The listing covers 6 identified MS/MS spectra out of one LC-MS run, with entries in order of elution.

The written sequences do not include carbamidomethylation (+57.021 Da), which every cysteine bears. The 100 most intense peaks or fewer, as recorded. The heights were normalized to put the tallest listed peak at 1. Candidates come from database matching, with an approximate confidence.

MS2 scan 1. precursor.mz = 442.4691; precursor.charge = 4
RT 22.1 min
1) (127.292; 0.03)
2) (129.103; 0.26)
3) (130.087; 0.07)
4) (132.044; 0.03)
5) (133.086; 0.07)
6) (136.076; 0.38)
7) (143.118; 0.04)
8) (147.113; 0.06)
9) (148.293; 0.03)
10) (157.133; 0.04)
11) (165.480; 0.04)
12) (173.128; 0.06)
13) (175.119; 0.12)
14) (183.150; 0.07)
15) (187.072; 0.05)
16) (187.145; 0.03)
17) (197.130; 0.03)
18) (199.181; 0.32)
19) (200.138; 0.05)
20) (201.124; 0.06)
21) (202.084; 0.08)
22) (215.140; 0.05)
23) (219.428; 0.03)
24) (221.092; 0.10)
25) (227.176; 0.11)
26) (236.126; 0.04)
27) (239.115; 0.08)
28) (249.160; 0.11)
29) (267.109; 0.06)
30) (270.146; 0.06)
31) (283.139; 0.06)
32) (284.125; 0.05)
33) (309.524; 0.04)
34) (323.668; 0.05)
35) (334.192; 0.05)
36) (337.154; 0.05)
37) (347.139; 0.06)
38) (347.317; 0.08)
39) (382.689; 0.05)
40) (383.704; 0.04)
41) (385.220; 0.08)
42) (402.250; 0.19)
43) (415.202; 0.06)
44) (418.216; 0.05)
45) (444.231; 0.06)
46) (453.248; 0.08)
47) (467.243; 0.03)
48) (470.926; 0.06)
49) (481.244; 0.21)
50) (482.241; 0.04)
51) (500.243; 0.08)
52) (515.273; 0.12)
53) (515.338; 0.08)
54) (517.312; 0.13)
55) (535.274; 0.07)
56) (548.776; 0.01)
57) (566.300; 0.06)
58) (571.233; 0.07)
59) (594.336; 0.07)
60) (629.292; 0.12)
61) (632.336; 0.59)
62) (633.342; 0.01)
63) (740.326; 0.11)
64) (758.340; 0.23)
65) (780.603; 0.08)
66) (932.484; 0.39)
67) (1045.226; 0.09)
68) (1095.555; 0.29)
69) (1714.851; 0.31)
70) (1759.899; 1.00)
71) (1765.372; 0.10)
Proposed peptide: LTHEITSNIEEDHTK
Confidence: 99%
Intensity explained: 20%; Backbone bonds with an ion: 8 of 14; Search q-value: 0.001; Order taken from the database: L1-T2, H3-E4, T6-I9, H13-T14
Identified fragments:
y1-H2O: 129.103
y6: 758.340
b4: 481.244
y5: 629.292
y6-H2O: 740.326
y3: 385.220
y4: 500.243
a4: 453.248
b5: 594.336
y1-NH3: 130.087
y1: 147.113
b3-H2O: 334.192
b2: 215.140
y4-H2O: 482.241
a2: 187.145
b2-H2O: 197.130

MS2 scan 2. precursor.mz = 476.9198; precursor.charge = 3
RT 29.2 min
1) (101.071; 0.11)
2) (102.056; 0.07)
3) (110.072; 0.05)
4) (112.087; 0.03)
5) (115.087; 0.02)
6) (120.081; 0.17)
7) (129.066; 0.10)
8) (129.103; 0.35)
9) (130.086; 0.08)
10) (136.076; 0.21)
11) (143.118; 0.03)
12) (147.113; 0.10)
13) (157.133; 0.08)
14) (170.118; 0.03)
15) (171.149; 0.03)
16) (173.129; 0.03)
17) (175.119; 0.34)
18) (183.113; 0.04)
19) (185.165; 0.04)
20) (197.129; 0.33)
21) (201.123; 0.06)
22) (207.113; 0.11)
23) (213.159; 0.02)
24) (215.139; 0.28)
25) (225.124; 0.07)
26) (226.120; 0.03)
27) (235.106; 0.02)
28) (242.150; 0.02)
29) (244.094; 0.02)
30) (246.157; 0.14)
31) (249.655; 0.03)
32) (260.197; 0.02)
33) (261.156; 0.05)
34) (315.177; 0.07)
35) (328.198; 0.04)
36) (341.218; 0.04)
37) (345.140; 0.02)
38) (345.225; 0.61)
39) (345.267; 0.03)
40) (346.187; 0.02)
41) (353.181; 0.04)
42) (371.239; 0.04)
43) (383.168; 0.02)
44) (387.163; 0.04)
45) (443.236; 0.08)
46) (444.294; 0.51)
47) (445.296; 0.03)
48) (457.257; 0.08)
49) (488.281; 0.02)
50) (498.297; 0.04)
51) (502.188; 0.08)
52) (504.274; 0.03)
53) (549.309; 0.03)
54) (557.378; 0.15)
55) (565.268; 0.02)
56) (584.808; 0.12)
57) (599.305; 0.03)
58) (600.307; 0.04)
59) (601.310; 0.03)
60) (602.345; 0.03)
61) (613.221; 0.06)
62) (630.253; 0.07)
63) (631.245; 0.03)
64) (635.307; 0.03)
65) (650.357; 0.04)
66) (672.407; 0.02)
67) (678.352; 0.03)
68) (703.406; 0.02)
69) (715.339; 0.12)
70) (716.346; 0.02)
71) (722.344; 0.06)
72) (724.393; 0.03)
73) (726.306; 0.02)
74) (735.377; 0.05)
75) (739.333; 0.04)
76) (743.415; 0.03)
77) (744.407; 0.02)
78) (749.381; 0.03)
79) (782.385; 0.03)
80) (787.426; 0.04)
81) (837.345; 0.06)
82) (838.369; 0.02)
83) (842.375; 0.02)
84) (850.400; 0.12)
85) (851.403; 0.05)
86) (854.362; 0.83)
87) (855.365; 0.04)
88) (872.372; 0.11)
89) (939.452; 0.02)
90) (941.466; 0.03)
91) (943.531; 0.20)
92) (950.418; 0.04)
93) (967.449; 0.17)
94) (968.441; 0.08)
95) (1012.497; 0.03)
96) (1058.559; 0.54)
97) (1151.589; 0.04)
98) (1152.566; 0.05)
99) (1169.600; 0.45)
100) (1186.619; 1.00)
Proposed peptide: EIQDRDDLVVAR
Confidence: 99%
Intensity explained: 62%; Backbone bonds with an ion: 11 of 11; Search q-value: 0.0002; Order taken from the database: none
Identified fragments:
y10: 1186.619
b7-H2O: 854.362
y3: 345.225
y9: 1058.559
y4: 444.294
y10-NH3: 1169.600
y1: 175.119
a2: 215.139
y8: 943.531
b8-H2O: 967.449
y5: 557.378
y2: 246.157
y10-H2O++: 584.808
b7: 872.372
Imm-Q: 101.071
internal DRDD: 502.188
a1: 102.056
b2-H2O: 225.124
y11++: 650.357
internal DRD: 387.163
b7-H2O isotope: 855.365
y3-NH3: 328.198
b3-H2O: 353.181
y7: 787.426
internal LV-CO: 185.165
b6-H2O: 739.333
Imm-R-NH3: 112.087
y4 isotope: 445.296
internal LV: 213.159
internal IQ: 242.150
internal QD: 244.094
y6: 672.407

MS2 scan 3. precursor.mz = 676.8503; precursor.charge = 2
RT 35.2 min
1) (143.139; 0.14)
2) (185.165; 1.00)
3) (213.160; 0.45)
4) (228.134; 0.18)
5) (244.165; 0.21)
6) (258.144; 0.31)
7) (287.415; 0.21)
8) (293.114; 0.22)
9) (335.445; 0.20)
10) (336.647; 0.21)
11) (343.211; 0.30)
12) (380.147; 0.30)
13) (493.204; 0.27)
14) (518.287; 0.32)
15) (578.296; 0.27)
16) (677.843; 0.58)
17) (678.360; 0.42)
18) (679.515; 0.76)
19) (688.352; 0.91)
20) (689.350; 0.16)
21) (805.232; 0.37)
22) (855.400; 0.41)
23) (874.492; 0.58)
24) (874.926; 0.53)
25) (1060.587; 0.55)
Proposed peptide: YESVVEKLEEK
Confidence: 90%
Intensity explained: 23%; Backbone bonds with an ion: 4 of 10; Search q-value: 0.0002; Order taken from the database: Y1-E2, V5-K7, L8-K11
Identified fragments:
y7: 874.492
y9: 1060.587
y4: 518.287
y2-H2O: 258.144
b3: 380.147
b2: 293.114

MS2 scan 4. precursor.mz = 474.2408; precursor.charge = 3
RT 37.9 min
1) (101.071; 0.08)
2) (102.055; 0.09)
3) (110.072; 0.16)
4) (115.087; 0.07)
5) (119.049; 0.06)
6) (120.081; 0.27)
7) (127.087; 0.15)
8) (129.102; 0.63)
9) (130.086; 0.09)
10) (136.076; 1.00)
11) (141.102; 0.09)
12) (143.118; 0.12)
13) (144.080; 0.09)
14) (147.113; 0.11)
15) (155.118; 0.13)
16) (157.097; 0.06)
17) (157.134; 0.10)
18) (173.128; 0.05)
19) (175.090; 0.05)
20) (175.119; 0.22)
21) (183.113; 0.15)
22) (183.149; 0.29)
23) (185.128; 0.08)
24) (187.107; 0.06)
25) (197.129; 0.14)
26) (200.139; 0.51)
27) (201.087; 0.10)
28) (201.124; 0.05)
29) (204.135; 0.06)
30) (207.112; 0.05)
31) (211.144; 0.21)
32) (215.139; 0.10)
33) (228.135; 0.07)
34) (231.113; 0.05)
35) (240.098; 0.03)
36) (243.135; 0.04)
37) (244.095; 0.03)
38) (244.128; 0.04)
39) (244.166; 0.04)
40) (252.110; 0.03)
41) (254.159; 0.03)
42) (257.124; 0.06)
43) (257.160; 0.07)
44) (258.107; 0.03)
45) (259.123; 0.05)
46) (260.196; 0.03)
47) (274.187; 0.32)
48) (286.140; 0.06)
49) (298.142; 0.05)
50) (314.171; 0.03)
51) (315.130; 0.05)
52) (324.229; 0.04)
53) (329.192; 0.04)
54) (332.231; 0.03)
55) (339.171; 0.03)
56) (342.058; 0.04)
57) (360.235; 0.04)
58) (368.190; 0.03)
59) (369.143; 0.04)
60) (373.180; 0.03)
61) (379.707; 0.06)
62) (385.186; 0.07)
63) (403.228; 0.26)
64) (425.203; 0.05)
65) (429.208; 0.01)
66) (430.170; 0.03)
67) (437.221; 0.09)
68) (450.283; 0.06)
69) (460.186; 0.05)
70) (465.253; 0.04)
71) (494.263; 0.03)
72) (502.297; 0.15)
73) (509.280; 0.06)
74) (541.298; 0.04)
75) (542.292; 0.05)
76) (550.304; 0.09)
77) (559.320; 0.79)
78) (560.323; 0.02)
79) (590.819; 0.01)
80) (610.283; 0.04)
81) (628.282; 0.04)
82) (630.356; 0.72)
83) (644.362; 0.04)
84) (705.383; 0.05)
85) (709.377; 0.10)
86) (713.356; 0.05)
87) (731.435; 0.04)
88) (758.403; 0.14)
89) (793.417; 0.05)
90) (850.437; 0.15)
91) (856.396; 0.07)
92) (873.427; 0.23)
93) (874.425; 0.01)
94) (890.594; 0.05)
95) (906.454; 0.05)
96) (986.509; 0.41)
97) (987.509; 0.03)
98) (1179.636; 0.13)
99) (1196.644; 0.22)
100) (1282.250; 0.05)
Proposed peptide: ELAEQGYAGVEVR
Confidence: 99%
Intensity explained: 39%; Backbone bonds with an ion: 10 of 12; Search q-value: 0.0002; Order taken from the database: E1-L2, E4-Q5
Identified fragments:
Imm-Y: 136.076
y5: 559.320
y6: 630.356
y2: 274.187
y3: 403.228
y1: 175.119
y8: 850.437
y4: 502.297
a2: 215.139
a1: 102.055
Imm-Q: 101.071
y2-NH3: 257.160
internal AGV: 228.135
internal GVE: 286.140
y7: 793.417
b4-H2O: 425.203
y5-NH3: 542.292
internal EQG: 315.130
b6: 628.282
b6-H2O: 610.283
b2: 243.135
b3: 314.171
y5 isotope: 560.323

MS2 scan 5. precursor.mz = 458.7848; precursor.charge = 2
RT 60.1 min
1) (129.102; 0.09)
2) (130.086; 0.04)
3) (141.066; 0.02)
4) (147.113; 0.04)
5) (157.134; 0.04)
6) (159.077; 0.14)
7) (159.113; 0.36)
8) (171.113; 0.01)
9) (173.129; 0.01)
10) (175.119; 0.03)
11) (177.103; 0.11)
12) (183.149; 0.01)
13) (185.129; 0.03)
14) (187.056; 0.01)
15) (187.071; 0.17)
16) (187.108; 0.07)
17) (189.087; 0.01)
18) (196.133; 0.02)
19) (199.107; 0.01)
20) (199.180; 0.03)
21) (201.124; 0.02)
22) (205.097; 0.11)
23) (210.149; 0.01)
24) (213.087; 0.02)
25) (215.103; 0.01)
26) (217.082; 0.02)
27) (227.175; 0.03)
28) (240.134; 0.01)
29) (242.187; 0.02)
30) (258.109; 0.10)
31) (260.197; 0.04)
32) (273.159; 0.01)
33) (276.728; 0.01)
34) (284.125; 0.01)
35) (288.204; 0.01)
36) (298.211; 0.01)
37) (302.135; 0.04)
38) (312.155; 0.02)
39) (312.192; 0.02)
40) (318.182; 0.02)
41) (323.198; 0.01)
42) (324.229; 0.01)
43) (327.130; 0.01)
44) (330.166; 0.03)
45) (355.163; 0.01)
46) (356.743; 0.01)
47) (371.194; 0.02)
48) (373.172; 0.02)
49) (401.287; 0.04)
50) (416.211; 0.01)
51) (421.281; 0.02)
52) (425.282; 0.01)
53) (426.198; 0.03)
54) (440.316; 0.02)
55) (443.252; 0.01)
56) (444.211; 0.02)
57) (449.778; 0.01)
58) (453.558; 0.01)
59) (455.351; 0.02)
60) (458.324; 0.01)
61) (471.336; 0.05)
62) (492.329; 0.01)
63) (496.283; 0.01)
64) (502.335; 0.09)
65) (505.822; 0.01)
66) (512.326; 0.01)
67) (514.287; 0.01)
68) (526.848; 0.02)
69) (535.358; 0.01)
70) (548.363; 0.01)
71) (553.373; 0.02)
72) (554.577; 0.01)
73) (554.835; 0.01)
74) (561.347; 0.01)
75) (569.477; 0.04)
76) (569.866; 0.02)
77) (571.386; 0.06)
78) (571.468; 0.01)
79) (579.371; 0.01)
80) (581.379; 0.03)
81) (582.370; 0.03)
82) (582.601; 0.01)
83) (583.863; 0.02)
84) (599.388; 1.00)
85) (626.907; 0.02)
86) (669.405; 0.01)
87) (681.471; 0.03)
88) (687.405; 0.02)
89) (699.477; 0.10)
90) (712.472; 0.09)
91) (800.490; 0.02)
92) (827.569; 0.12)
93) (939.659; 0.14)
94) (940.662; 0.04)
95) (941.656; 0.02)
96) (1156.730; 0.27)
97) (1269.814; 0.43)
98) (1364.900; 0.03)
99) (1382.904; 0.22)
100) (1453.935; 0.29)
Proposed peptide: GFLPTILR
Confidence: 99%
Intensity explained: 29%; Backbone bonds with an ion: 6 of 7; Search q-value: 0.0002; Order taken from the database: G1-F2
Identified fragments:
y5: 599.388
b2: 205.097
a2: 177.103
y6: 712.472
y4: 502.335
y3: 401.287
y1: 175.119
y5-H2O: 581.379
b3: 318.182
internal LPT: 312.192
y2: 288.204
y6++: 356.743
prec-H2O++: 449.778
Probably mixed in: SVDAALLSEIKKTPLLK, 4+, precursor 457.28. Ions: y1 147.113, b2 187.108, y2 260.197, b3 302.135, b4 373.172, b5 444.211, y5 571.386, y6 699.477, y7 827.569, y8 940.662, y10 1156.730, y11 1269.814, y12 1382.904, y13 1453.935

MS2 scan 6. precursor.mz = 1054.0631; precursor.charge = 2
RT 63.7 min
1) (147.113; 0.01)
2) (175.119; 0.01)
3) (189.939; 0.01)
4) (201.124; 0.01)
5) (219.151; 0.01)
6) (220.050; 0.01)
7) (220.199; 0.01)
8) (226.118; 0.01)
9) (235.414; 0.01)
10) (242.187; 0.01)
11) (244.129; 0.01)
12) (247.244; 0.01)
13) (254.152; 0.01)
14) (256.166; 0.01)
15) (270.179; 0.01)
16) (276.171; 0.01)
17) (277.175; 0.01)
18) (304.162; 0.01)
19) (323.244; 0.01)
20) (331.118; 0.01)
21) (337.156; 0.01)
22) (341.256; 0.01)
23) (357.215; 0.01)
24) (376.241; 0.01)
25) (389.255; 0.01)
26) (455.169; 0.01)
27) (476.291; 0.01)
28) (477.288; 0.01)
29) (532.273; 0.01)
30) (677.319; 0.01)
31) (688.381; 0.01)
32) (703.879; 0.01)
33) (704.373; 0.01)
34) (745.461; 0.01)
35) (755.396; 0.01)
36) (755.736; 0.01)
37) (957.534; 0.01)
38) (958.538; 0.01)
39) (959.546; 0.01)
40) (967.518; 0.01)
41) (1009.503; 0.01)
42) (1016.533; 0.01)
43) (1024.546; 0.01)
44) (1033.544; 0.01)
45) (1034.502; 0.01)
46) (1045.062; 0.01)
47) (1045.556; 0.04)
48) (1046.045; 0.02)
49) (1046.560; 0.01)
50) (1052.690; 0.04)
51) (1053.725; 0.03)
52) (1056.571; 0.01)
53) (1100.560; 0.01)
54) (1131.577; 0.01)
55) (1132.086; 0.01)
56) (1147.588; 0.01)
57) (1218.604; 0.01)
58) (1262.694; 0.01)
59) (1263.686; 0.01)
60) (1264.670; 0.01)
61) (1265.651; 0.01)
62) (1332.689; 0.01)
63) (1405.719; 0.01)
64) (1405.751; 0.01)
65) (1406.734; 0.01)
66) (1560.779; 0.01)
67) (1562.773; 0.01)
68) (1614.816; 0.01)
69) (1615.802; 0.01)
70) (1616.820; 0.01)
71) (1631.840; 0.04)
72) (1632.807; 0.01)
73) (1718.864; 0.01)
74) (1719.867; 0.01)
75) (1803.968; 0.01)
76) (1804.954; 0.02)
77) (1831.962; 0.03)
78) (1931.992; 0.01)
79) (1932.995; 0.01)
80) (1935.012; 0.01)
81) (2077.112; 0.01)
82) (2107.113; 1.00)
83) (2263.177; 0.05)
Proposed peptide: FKLSPEGIAIYAERVEER
Confidence: 90%
Intensity explained: 78%; Backbone bonds with an ion: 8 of 17; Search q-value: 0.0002; Order taken from the database: F1-K2, P5-E6, G7-E13, V15-E16
Identified fragments:
prec: 2107.113
prec-NH3++: 1045.556
y14: 1631.840
y16: 1831.962
y2: 304.162
y12: 1405.751
b17: 1932.995
y15: 1718.864
b16: 1803.968
prec-H2O++: 1045.062
y1: 175.119
y15 isotope: 1719.867
y14-NH3: 1614.816
y10-NH3: 1218.604
b2: 276.171
b3: 389.255
y5: 688.381
y9-NH3: 1147.588
y8-NH3: 1034.502
b4: 476.291
y4: 532.273
b2 isotope: 277.175

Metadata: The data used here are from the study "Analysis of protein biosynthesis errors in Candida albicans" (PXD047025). Source species: Candida albicans. Glass-bead lysis, then 12% SDS-PAGE with 8 gel fractions per lane and in-gel tryptic digestion. C18 nanoLC with a 92 min gradient on a Q Exactive, DDA top-10 HCD. Reinjections used exclusion lists of the most abundant peptides. Conditions of this sample: strain: T0; genotype: wild type; material: cells; medium: YPD; time: exponential phase (OD 1.0-1.5). Enzymatic digestion was performed using trypsin. Analysis was carried out on Q Exactive.